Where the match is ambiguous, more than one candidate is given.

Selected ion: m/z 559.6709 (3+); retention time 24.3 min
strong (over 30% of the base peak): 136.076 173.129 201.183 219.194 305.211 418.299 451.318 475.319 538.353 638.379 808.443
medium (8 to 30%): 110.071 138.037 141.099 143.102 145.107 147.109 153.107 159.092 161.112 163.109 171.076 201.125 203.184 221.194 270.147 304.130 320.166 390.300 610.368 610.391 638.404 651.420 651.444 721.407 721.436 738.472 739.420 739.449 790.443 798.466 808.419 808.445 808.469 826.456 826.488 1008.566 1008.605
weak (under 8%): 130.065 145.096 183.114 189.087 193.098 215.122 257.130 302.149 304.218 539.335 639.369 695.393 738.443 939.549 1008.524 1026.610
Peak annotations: immonium Y at 136.076 | int. TS-H2O at 171.076 | int. SL-CO at 173.129 | int. SL-H2O at 183.114 | int. TS at 189.087 | int. SL at 201.125 | tag ion at 305.211 | a1 at 390.300 | b1 at 418.299 | y1 at 451.318 | b2 at 475.319 | y2 at 538.353 | a3 at 610.391 | b3 at 638.379 | y3 at 651.444 | b4-H2O at 721.407 | y4-NH3 at 721.436 | y4 at 738.472 | b4 at 739.420 | a5 at 798.466 | b5-H2O at 808.445 | b5 at 826.456 | b6 at 939.549 | b7-H2O at 1008.566
Proposed peptides:
1. (itraq8)-LGYTSLSLSK(itraq8)	very strong, 99%
Formula: C62[13C]14H129N17[15N]2O22; Calculated mass: 1675.9970 Da; Precursor error: -3.6 ppm; Explained intensity: 56%; From protein: Dolichyl-diphosphooligosaccharide--protein glycosyltransferase 48 kDa subunit (Ahy_B03g068147, A0A445A8R7); Location: 381-390; Observed mass: 1675.991 Da; Residues the ladder does not order: none

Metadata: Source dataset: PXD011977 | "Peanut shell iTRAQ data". The sample was obtained from Arachis hypogaea. Recorded for this sample: run type: fraction series; material: shell; extract: high-pH reversed-phase peptide fraction; itraq channels: mixed treatment conditions. The protease used was trypsin. These spectra were measured on TripleTOF 5600.